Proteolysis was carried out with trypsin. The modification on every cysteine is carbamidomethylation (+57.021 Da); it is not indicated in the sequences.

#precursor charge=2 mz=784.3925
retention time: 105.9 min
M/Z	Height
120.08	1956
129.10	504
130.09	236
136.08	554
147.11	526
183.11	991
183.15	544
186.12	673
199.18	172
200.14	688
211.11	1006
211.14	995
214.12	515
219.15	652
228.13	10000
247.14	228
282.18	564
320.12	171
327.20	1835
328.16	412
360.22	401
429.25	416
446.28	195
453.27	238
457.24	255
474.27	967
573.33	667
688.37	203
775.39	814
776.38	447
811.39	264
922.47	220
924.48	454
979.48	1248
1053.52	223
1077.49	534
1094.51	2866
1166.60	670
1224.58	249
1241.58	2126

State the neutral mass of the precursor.
1566.770 Da; that is (m/z − 1.00728) times 2.

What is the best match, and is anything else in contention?
LNVFN[Deamidated]GFSDVNNVK (confident)

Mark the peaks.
{"120.08": "immonium F", "129.10": "y1-H2O", "130.09": "y1-NH3", "147.11": "y1", "186.12": "int NV-CO", "200.14": "a2", "211.11": "b2-NH3", "214.12": "int NV", "219.15": "int VF-CO", "228.13": "b2", "247.14": "int VF", "320.12": "int FN[Deamidated]G", "327.20": "b3", "328.16": "int VNN", "360.22": "y3", "446.28": "a4", "457.24": "b4-NH3", "474.27": "b4", "573.33": "y5", "688.37": "y6", "775.39": "y7", "922.47": "y8", "979.48": "y9", "1077.49": "b10-NH3", "1094.51": "b10", "1241.58": "y11"}